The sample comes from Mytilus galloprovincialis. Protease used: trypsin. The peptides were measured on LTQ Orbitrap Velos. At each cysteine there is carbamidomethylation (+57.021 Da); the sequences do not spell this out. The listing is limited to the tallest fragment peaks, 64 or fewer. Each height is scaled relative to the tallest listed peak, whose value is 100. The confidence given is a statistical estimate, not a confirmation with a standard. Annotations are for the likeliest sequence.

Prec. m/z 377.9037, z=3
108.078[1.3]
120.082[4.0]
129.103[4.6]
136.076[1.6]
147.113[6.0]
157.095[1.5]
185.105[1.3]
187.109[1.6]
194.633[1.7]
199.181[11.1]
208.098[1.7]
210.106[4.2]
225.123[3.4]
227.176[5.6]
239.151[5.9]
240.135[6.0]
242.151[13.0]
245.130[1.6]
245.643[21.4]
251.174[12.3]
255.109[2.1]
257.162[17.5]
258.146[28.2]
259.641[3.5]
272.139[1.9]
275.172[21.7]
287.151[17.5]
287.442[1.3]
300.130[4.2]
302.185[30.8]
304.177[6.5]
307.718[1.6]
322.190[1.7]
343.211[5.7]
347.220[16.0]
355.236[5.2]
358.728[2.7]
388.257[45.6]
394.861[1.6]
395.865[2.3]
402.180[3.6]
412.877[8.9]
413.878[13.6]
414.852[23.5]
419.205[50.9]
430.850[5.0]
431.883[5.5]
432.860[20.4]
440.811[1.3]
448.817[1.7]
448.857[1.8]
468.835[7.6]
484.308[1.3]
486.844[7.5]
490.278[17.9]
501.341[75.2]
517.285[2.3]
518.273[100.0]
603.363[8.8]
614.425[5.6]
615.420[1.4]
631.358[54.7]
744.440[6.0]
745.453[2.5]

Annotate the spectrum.
ion	m/z
imm(F)	120.082
y1-18	129.103
y1	147.113
y3^2	194.633
internal-IL-28	199.181
b3^2	210.106
internal-IL	227.176
internal-IQ	242.151
y4^2	251.174
y2-18	257.162
y2-17	258.146
b4^2	259.641
y2	275.172
b2-17	287.151
b2	304.177
y5^2	307.718
internal-LIQ	355.236
y3	388.257
b3-17	402.180
b3	419.205
a4	490.278
y4	501.341
b4	518.273
a5	603.363
y5	614.425
b5	631.358
b6	744.440

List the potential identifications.
FRDVILIQK
P(correct): 99%

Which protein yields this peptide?
Uncharacterized protein (MGAL_10B064201, A0A8B6GK39), residues 380 to 388.